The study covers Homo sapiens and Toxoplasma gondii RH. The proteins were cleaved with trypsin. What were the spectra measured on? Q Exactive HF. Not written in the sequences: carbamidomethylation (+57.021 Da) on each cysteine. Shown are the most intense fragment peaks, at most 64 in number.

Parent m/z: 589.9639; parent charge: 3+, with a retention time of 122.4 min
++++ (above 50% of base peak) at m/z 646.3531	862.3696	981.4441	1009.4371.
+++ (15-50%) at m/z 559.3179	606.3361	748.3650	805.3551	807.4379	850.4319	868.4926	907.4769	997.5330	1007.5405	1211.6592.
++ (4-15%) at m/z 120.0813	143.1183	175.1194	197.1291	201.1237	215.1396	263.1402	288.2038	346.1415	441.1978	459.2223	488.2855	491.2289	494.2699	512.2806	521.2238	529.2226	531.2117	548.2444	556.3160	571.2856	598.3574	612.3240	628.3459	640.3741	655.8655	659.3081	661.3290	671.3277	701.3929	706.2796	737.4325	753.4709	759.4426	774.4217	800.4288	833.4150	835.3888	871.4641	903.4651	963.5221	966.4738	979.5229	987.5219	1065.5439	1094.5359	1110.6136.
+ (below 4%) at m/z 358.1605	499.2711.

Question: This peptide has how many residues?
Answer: Residue count: 16.

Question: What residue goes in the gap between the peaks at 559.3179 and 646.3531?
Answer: Here the gap is 87.0352, a match for serine (S) with its residue mass of 87.0320.

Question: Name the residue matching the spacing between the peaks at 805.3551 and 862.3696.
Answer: The gap comes to 57.0145. The residue that fits is glycine (G), residue mass 57.0215.

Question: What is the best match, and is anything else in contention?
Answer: VFDRDGN[+0.9840]GFISAAELR
How sure: 95%

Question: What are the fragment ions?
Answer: 175.1194 -> y1, 288.2038 -> y2, 488.2855 -> y4, 559.3179 -> y5, 646.3531 -> y6, 759.4426 -> y7, 963.5221 -> y9, 805.3551 -> b7, 862.3696 -> b8, 1009.4371 -> b9, 628.3459 -> y6-18, 981.4441 -> a9, 120.0813 -> imm(F)

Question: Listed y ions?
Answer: y1, y2, y4, y5, y6, y7 and y9.